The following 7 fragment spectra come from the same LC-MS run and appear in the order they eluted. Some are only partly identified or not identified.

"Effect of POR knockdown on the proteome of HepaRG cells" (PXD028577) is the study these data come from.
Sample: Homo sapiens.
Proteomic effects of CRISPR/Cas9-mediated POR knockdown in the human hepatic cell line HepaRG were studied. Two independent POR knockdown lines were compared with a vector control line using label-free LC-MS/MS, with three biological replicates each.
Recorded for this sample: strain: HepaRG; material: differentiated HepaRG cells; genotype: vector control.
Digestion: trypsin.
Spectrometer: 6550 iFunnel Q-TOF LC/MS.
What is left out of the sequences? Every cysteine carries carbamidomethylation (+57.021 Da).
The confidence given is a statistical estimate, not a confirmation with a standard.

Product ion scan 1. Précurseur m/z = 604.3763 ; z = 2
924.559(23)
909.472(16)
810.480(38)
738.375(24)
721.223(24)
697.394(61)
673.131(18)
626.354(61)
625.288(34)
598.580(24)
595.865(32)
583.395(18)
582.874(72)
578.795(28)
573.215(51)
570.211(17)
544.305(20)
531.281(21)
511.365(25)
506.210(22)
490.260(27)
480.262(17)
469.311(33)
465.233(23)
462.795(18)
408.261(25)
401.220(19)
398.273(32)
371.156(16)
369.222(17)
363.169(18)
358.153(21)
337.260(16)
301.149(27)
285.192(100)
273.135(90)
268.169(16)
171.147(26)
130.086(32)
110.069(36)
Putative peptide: IK[Carbamyl]IIAPPERK [20%] / [Carbamyl]-IKIIAPPERK [15%]
Localization is not certain.
Matched peaks (best match):
626.354  y5
697.394  y6
810.480  y7
285.192  b2
398.273  b3
511.365  b4
130.086  y1-17
268.169  b2-17
595.865  p-17^2+
469.311  internal K[Carbamyl]IIA

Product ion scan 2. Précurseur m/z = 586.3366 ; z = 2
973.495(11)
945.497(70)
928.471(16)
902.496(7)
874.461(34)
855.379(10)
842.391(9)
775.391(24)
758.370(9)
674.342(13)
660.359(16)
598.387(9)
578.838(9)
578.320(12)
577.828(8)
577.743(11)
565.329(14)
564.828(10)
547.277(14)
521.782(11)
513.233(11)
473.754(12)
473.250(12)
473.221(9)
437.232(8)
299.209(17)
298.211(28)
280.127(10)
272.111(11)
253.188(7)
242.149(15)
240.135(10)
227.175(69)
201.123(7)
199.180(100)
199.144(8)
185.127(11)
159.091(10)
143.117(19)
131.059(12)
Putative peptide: IIAVDINKDK[Carbamyl] [55%] / IIAVDINK[Carbamyl]DK [35%]
Localization is not certain.
Matched peaks (best match):
547.277  y4
660.359  y5
775.391  y6
874.461  y7
945.497  y8
473.250  y8^2+
227.175  b2
298.211  b3
758.370  y6-17
928.471  y8-17
199.180  a2
577.828  p-17^2+
185.127  internal IA
473.754  y8^2+ isotope

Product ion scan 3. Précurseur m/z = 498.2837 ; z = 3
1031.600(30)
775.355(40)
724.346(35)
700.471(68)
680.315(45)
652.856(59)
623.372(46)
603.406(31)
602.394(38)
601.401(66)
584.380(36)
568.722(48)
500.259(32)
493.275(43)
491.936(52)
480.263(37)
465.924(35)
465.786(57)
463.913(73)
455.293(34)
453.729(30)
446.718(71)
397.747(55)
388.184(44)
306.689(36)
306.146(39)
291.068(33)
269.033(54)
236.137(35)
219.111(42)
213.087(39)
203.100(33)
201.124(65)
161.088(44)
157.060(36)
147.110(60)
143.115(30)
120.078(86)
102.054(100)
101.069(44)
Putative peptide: VAFTGSTEVGKLIK[Carbamyl] [30%] / VAFTGSTEVGK[Carbamyl]LIK [5%]
Localization is not certain.
Matched peaks (best match):
601.401  y5
700.471  y6
465.786  y8^2+
584.380  y5-17
652.856  y12-18^2+
775.355  b8-18
143.115  a2
306.146  internal FTG
102.054  Imm-E
120.078  Imm-F

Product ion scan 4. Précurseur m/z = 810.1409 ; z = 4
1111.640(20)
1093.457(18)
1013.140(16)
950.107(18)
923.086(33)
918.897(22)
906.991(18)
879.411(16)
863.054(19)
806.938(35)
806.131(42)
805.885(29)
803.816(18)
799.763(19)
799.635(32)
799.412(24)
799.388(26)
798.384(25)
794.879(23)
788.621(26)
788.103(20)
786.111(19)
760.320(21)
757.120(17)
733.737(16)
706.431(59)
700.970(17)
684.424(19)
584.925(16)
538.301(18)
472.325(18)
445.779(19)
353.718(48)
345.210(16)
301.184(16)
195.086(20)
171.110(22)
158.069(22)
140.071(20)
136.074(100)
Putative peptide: TTGIVM[Oxidation]DSGDGVTHTVPIYEGYALPHAILR with a potassium ion in place of a proton (+37.956 Da) (unlocalised) [40%]
Matched peaks:
472.325  y4
706.431  y6
353.718  y6^2+
445.779  y8^2+
806.938  y14^2+
538.301  y14^3+
906.991  y16^2+
345.210  y6-17^2+
805.885  p-17^4+
136.074  Imm-Y
806.131  p-17^4+ isotope

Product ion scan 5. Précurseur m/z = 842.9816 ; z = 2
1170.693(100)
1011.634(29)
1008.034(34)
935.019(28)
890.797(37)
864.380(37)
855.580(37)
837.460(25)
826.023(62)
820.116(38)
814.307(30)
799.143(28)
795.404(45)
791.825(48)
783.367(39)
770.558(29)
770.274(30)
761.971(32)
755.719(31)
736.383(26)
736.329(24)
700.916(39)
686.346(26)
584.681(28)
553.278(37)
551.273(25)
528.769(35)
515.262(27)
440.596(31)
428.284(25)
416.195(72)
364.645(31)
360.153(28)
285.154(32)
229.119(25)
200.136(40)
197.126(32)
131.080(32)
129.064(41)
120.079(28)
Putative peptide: unknown

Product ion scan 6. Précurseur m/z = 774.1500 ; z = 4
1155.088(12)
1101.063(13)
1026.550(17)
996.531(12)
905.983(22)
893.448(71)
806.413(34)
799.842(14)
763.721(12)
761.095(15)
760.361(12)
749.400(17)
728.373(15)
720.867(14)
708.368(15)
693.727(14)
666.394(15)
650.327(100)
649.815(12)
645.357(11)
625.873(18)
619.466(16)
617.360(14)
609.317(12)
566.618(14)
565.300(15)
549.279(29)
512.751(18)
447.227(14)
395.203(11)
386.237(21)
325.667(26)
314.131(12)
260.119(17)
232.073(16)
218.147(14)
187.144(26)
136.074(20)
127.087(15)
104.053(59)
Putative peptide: [Carbamyl]-TLKLTTPTYGDLNHLVSATMSGVTTCLR [20%] / TLK[Carbamyl]LTTPTYGDLNHLVSATMSGVTTCLR [15%]
Localization is not certain.
Matched peaks (best match):
549.279  y4
650.327  y5
325.667  y5^2+
749.400  y6
806.413  y7
893.448  y8
447.227  y8^2+
512.751  y9^2+
386.237  b3
905.983  b16^2+
1101.063  b20^2+
395.203  y7-17^2+
1026.550  b19-18^2+
104.053  Imm-M
136.074  Imm-Y

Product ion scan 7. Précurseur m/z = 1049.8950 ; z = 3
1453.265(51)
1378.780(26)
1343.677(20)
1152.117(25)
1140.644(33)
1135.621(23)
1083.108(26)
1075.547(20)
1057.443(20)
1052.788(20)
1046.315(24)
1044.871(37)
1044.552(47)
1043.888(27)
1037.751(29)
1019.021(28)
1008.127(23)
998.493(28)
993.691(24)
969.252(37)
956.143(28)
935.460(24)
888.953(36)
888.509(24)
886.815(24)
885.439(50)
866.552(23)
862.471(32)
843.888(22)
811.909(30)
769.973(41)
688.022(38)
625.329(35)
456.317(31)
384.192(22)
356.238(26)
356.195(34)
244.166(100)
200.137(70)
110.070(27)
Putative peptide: NLQLDYVDLYLIHFPVSVKPGEEVIPK + a sodium ion in place of a proton (+21.982 Da) (site open) [40%]
Matched peaks:
244.166  y2
456.317  y4
1378.780  y13
888.509  y16^2+
1083.108  y19^2+
1140.644  y20^2+
356.195  b3
811.909  b13^2+
885.439  b14^2+
200.137  a2
1043.888  p-18^3+
110.070  Imm-H